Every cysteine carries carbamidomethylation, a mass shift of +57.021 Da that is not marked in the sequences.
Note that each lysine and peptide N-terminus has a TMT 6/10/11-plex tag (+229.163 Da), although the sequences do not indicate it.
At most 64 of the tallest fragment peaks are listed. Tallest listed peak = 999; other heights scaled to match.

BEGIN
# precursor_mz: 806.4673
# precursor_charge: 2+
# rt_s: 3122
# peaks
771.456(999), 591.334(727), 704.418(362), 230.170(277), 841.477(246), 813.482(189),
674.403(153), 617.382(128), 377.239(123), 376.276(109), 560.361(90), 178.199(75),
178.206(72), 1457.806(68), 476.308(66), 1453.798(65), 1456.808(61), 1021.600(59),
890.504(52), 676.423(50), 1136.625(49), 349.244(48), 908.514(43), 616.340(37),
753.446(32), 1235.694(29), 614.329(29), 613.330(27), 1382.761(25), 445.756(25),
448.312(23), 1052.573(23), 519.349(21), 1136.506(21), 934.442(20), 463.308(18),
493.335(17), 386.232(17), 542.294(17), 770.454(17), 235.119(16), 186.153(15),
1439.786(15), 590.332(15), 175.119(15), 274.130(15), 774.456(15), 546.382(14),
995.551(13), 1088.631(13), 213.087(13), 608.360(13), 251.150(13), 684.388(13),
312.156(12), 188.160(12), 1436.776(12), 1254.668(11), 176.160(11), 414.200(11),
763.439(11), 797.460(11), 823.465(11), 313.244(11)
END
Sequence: FVDLHPGGPSK, near certain
Modified residues: only the fixed ones | Formula: C69[13C]8H120N16[15N]2O19 | Theoretical neutral mass: 1610.9186 Da | Matched intensity: 83% | Source protein: Sulfite oxidase, mitochondrial (Suox, Q8R086) | Order not fixed by the main ion series: none
Assignments: 376.276 y1, 463.308 y2, 560.361 y3, 617.382 y4, 674.403 y5, 771.456 y6, 386.232 y6^2, 908.514 y7, 1021.600 y8, 1136.625 y9, 1235.694 y10, 377.239 b1, 476.308 b2, 591.334 b3, 704.418 b4, 841.477 b5, 995.551 b7, 1052.573 b8, 753.446 y6-18, 890.504 y7-18, 445.756 y7-18^2, 823.465 b5-18, 349.244 a1, 448.312 a2, 676.423 a4, 813.482 a5, 797.460 precursor-18^2, 235.119 HP internal, 251.150 LH internal, 230.170 intact tag

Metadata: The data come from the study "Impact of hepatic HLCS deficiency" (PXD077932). Sampled organism(s): Mus musculus. Sample conditions: run type: fraction series; material: liver; genotype: Hlcs floxed; time: 24 h fasted; tmt mix: eGFP-injected control and iCre-injected Hlcs liver knockout; fraction: 10. Proteins were cut into peptides with trypsin. Acquired on Orbitrap Fusion Lumos with HCD.